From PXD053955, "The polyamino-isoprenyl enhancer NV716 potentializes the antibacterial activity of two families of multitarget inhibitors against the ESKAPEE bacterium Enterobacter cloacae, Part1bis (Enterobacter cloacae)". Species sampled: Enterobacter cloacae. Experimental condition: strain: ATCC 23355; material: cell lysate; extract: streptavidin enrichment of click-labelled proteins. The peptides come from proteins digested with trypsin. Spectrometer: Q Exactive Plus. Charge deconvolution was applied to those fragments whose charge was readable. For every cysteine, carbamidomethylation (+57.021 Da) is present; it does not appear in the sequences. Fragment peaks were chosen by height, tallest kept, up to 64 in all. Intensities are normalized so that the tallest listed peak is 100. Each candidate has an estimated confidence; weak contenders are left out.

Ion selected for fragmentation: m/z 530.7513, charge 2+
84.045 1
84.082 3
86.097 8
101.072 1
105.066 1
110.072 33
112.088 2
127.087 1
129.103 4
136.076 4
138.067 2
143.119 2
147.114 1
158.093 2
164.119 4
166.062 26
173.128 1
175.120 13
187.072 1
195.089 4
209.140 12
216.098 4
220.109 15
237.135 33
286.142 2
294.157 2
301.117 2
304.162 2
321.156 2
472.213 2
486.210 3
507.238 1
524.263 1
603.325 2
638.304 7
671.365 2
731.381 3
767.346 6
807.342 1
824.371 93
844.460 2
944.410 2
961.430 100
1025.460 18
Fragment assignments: 175.120 y1 +R, 524.263 y3 +WY, 638.304 y4 +N, 767.346 y5 +E, 824.371 y6 +G, 961.430 y7 +H, 237.135 b2 +VH, 294.157 b3 +G, 158.093 y1-NH3, 321.156 y2-NH3, 507.238 y3-NH3, 807.342 y6-NH3, 944.410 y7-NH3, 472.213 y7-H2O^2+, 209.140 a2, 187.072 int(GE), 195.089 int(HG), 301.117 int(GEN), 84.045 Imm-E-H2O, 110.072 Imm-H, 112.088 Imm-R-NH3, 136.076 Imm-Y
Sequences that fit:
* VHGENWYR [confident, 99%]
Modified residues: none
Molecular formula: C48H65N15O13
Calculated mass: 1059.4886 Da
Mass error: -0.5 ppm
Bonds covered: 6 of 7
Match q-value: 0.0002
Residues whose order the peaks leave open: W6-Y7